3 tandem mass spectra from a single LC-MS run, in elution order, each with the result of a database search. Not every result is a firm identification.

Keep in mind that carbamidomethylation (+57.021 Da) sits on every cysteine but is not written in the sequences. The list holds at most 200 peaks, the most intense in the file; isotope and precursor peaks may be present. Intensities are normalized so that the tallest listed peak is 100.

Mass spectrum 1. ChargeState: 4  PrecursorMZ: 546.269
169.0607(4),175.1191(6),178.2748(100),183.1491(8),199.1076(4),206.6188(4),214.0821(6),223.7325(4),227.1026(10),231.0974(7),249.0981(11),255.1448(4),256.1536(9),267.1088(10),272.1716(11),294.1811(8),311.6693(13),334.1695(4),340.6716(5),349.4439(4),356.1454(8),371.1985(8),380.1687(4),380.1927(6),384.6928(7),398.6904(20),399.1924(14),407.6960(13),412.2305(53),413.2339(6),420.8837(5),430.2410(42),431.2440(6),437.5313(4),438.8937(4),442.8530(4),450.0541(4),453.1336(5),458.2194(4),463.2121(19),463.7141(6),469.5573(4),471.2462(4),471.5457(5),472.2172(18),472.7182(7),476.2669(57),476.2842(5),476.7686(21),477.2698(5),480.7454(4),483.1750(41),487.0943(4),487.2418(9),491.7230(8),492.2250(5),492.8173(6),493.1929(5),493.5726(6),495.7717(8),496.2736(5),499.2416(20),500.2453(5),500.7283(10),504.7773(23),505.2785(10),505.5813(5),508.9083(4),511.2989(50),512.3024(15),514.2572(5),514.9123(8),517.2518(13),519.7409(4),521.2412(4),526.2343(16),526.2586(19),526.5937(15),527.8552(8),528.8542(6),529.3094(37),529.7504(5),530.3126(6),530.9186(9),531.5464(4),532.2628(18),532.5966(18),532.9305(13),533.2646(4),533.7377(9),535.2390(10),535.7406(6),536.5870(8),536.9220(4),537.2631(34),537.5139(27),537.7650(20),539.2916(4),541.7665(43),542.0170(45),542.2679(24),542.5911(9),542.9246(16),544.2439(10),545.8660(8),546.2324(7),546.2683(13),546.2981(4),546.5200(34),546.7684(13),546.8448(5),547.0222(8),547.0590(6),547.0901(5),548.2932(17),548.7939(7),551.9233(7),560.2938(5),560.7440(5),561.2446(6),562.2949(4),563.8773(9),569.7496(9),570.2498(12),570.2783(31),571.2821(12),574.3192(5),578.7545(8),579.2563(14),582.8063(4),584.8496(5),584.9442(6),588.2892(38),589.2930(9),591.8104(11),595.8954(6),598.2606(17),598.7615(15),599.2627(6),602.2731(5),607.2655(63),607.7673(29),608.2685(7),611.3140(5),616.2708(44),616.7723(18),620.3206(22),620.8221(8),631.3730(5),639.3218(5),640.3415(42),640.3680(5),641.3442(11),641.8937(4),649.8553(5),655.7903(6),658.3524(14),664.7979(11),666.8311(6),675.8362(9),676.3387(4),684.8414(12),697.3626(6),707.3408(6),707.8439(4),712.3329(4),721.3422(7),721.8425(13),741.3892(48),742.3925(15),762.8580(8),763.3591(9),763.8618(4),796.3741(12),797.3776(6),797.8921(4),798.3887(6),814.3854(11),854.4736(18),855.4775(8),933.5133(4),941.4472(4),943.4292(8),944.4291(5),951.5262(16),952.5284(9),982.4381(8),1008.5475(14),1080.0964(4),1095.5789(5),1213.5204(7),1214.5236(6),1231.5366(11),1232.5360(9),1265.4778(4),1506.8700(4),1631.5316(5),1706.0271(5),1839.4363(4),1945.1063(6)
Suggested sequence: not identified

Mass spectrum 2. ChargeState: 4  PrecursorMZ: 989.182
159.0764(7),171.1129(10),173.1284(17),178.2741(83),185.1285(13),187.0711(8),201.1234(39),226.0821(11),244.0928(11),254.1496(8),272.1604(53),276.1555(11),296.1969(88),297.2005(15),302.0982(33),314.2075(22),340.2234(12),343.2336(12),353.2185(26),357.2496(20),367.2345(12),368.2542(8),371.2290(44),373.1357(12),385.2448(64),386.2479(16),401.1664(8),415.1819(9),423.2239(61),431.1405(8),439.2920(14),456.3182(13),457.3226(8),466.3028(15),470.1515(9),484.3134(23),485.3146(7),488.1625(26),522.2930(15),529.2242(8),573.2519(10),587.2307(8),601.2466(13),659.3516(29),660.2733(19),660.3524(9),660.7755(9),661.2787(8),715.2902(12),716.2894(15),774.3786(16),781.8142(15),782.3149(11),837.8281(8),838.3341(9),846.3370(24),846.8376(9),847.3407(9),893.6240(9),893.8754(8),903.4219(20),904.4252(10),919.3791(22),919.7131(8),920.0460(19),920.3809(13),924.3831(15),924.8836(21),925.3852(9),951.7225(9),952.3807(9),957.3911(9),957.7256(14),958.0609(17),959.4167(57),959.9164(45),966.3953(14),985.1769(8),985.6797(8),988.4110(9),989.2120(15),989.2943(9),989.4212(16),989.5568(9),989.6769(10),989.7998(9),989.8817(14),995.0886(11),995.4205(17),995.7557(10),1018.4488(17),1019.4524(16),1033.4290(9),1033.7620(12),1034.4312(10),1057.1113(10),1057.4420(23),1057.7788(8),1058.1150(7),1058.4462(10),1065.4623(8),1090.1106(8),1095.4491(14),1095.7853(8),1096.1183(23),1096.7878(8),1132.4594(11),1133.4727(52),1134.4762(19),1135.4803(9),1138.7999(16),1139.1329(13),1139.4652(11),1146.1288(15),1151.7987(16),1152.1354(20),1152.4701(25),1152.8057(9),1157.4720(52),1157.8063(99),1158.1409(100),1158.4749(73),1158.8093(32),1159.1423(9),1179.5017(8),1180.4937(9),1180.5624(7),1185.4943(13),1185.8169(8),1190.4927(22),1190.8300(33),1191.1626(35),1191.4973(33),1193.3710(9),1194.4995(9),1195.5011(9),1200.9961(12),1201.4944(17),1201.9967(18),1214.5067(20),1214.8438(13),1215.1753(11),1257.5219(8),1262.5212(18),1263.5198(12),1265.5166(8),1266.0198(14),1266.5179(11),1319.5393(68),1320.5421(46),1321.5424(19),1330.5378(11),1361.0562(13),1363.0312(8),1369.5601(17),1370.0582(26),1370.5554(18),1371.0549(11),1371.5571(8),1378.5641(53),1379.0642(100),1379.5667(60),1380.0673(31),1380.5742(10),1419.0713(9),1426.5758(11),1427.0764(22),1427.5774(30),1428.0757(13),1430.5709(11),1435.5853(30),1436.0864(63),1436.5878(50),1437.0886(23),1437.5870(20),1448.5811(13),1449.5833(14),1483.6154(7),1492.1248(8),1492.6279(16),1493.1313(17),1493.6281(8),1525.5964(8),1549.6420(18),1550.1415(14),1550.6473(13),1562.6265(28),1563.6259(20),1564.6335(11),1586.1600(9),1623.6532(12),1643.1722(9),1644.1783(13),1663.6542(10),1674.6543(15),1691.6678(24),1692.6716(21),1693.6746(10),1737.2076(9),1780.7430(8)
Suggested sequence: LSLAVGEDADINPEEHSNSGAGVENEGEDDEDHVFEK, high
Theoretical neutral mass: 3952.6995 Da | Cleavage: one end was not made by the enzyme
Peak identities: 276.1555: y2; 423.2239: y3; 522.2930: y4; 659.3516: y5; 774.3786: y6; 903.4219: y7; 1018.4488: y8; 1133.4727: y9; 1262.5212: y10; 1319.5393: y11; 660.2733: y11^2; 1448.5811: y12; 1562.6265: y13; 781.8142: y13^2; 1691.6678: y14; 846.3370: y14^2; 924.3831: y16^2; 1132.4594: y21^2; 1200.9961: y22^2; 1265.5166: y23^2; 1378.5641: y25^2; 919.3791: y25^3; 1435.5853: y26^2; 957.3911: y26^3; 1492.1248: y27^2; 995.0886: y27^3; 1549.6420: y28^2; 1033.4290: y28^3; 1057.1113: y29^3; 1095.4491: y30^3; 1157.4720: y32^3; 1190.4927: y33^3; 201.1234: b2; 314.2075: b3; 385.2448: b4; 484.3134: b5; 1430.5709: y12-H2O; 1674.6543: y14-NH3; 837.8281: y14-NH3^2; 1369.5601: y25-H2O^2; 1426.5758: y26-H2O^2; 1427.0764: y26-NH3^2; 1483.6154: y27-NH3^2; 296.1969: b3-H2O; 367.2345: b4-H2O; 466.3028: b5-H2O; 173.1284: a2; 357.2496: a4; 456.3182: a5; 159.0764: int GE-CO; 171.1129: int AV; 185.1285: int LA; 187.0711: int GE; 226.0821: int EN-H2O; 244.0928: int EN; 254.1496: int SLA-H2O; 272.1604: int SLA; 302.0982: int GED; 371.2290: int SLAV; 373.1357: int ENE; 401.1664: int VGED; 415.1819: int DADI; 431.1405: int EDAD; 297.2005: b3-H2O+i; 386.2479: b4+i; 457.3226: a5+i; 485.3146: b5+i; 660.3524: y5+i; 660.7755: y11^2+i; 661.2787: y11^2+2i; 782.3149: y13^2+i; 838.3341: y14-NH3^2+i; 846.8376: y14^2+i; 847.3407: y14^2+2i; 904.4252: y7+i; 919.7131: y25^3+i; 920.0460: y25^3+2i; 920.3809: y25^3+3i; 924.8836: y16^2+i; 925.3852: y16^2+2i; 957.7256: y26^3+i; 958.0609: y26^3+2i; 995.4205: y27^3+i; 995.7557: y27^3+2i; 1019.4524: y8+i; 1033.7620: y28^3+i; 1057.4420: y29^3+i; 1057.7788: y29^3+2i; 1058.1150: y29^3+3i; 1095.7853: y30^3+i; 1096.1183: y30^3+2i; 1134.4762: y9+i; 1135.4803: y9+2i; 1157.8063: y32^3+i; 1158.1409: y32^3+2i; 1158.4749: y32^3+3i; 1190.8300: y33^3+i; 1191.1626: y33^3+2i; 1191.4973: y33^3+3i; 1201.4944: y22^2+i; 1201.9967: y22^2+2i; 1263.5198: y10+i; 1266.0198: y23^2+i; 1266.5179: y23^2+2i; 1320.5421: y11+i; 1321.5424: y11+2i; 1370.0582: y25-H2O^2+i; 1370.5554: y25-H2O^2+2i; 1371.0549: y25-H2O^2+3i; 1379.0642: y25^2+i; 1379.5667: y25^2+2i; 1380.0673: y25^2+3i; 1427.5774: y26-NH3^2+i; 1428.0757: y26-NH3^2+2i; 1436.0864: y26^2+i; 1436.5878: y26^2+2i; 1437.0886: y26^2+3i; 1449.5833: y12+i; 1492.6279: y27^2+i; 1493.1313: y27^2+2i; 1493.6281: y27^2+3i; 1550.1415: y28^2+i; 1550.6473: y28^2+2i; 1563.6259: y13+i; 1564.6335: y13+2i; 1692.6716: y14+i; 1693.6746: y14+2i

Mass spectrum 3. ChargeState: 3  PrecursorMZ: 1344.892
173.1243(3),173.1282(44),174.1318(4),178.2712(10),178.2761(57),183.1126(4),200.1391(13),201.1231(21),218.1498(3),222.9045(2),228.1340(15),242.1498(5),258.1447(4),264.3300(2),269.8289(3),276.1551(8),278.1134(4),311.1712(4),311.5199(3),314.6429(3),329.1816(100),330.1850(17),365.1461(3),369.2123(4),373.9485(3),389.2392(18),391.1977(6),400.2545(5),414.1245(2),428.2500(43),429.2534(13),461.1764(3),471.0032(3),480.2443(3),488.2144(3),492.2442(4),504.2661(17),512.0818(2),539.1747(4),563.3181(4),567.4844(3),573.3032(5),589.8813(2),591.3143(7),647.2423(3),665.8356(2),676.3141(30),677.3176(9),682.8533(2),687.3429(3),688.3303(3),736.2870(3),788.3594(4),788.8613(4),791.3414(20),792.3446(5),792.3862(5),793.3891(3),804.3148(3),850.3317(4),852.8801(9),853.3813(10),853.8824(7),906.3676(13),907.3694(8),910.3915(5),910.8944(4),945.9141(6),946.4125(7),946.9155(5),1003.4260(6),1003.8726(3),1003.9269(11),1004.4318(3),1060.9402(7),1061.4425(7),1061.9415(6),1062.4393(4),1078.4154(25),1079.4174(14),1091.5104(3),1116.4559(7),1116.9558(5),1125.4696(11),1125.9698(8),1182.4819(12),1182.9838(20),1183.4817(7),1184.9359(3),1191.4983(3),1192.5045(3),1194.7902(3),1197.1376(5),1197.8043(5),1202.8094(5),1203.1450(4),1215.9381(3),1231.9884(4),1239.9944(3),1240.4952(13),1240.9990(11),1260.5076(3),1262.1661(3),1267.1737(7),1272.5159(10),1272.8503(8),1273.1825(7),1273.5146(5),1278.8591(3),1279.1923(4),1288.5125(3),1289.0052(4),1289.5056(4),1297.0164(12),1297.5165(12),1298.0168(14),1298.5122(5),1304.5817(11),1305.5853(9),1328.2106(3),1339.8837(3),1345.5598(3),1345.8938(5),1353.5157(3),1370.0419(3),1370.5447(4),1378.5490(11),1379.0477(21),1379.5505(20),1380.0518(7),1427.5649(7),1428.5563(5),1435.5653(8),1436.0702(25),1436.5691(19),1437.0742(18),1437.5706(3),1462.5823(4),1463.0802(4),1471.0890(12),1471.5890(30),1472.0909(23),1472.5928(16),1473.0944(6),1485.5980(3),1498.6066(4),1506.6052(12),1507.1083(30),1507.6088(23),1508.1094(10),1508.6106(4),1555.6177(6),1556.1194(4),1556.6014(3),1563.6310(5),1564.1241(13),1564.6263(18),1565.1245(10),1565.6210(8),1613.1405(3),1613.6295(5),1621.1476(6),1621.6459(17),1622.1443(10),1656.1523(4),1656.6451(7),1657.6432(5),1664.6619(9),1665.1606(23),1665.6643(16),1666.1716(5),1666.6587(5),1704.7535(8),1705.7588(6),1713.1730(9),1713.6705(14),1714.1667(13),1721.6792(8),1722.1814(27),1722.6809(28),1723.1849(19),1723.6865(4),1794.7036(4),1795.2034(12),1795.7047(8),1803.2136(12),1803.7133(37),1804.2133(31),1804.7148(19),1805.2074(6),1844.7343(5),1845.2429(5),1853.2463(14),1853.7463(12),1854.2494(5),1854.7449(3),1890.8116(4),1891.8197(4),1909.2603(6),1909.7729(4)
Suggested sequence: SIQVYNSNNAAN(deam)YNDDQDDADERDLLGDDDGDDLEK, low or SIQVYNSNN(deam)AANYNDDQDDADERDLLGDDDGDDLEK, very low or SIQVYNSN(deam)NAANYNDDQDDADERDLLGDDDGDDLEK, very low
The fragments leave the site open.
Peak identities, assuming the first: 276.1551: y2; 389.2392: y3; 504.2661: y4; 676.3141: y6; 791.3414: y7; 906.3676: y8; 1078.4154: y10; 1191.4983: y11; 1304.5817: y12; 788.3594: y14^2; 1704.7535: y15; 852.8801: y15^2; 910.3915: y16^2; 1890.8116: y17; 945.9141: y17^2; 1003.4260: y18^2; 1060.9402: y19^2; 1182.4819: y21^2; 1239.9944: y22^2; 1297.0164: y23^2; 1378.5490: y24^2; 1436.0702: y25^2; 1471.5890: y26^2; 1507.1083: y27^2; 1621.1476: y29^2; 1664.6619: y30^2; 1721.6792: y31^2; 1803.2136: y32^2; 201.1231: b2; 329.1816: b3; 428.2500: b4; 591.3143: b5; 792.3862: b7; 1091.5104: b10; 258.1447: y2-H2O; 1116.4559: y20-NH3^2; 1288.5125: y23-NH3^2; 1370.0419: y24-NH3^2; 1462.5823: y26-H2O^2; 1656.1523: y30-NH3^2; 1713.1730: y31-NH3^2; 1794.7036: y32-NH3^2; 183.1126: b2-H2O; 311.1712: b3-H2O; 573.3032: b5-H2O; 687.3429: b6-H2O; 688.3303: b6-NH3; 1613.1405: b29-NH3^2; 173.1282: a2; 400.2545: a4; 563.3181: a5; 200.1391: int QV-CO; 228.1340: int QV; 242.1498: int IQ; 278.1134: int YN; 365.1461: int YNS; 391.1977: int QVY; 174.1318: a2+i; 330.1850: b3+i; 429.2534: b4+i; 677.3176: y6+i; 788.8613: y14^2+i; 792.3446: y7+i; 793.3891: b7+i; 853.3813: y15^2+i; 853.8824: y15^2+2i; 907.3694: y8+i; 910.8944: y16^2+i; 946.4125: y17^2+i; 946.9155: y17^2+2i; 1003.9269: y18^2+i; 1004.4318: y18^2+2i; 1061.4425: y19^2+i; 1061.9415: y19^2+2i; 1062.4393: y19^2+3i; 1079.4174: y10+i; 1116.9558: y20-NH3^2+i; 1182.9838: y21^2+i; 1183.4817: y21^2+2i; 1192.5045: y11+i; 1289.0052: y23-NH3^2+i; 1289.5056: y23-NH3^2+2i; 1297.5165: y23^2+i; 1298.0168: y23^2+2i; 1298.5122: y23^2+3i; 1305.5853: y12+i; 1370.5447: y24-NH3^2+i; 1379.0477: y24^2+i; 1379.5505: y24^2+2i; 1380.0518: y24^2+3i; 1436.5691: y25^2+i; 1437.0742: y25^2+2i; 1437.5706: y25^2+3i; 1463.0802: y26-H2O^2+i; 1472.0909: y26^2+i; 1472.5928: y26^2+2i; 1473.0944: y26^2+3i; 1507.6088: y27^2+i; 1508.1094: y27^2+2i; 1508.6106: y27^2+3i; 1613.6295: b29-NH3^2+i; 1621.6459: y29^2+i; 1622.1443: y29^2+2i; 1656.6451: y30-NH3^2+i; 1665.1606: y30^2+i; 1665.6643: y30^2+2i; 1666.1716: y30^2+3i; 1705.7588: y15+i; 1713.6705: y31-NH3^2+i; 1714.1667: y31-NH3^2+2i; 1722.1814: y31^2+i; 1722.6809: y31^2+2i; 1723.1849: y31^2+3i; 1795.2034: y32-NH3^2+i; 1795.7047: y32-NH3^2+2i; 1803.7133: y32^2+i; 1804.2133: y32^2+2i; 1804.7148: y32^2+3i; 1891.8197: y17+i

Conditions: This one is from Saccharomyces cerevisiae. Sample details: run type: fraction series; material: purified MCM2-7 double hexamer-Sld3/Sld7 protein complex; treatment: BS3 crosslinking; dose: 5 mM BS3; extract: tryptic peptides, size exclusion enriched crosslinked peptides; fraction: SEC fraction 6. Protease used: trypsin. Spectrometer: Orbitrap Fusion Lumos.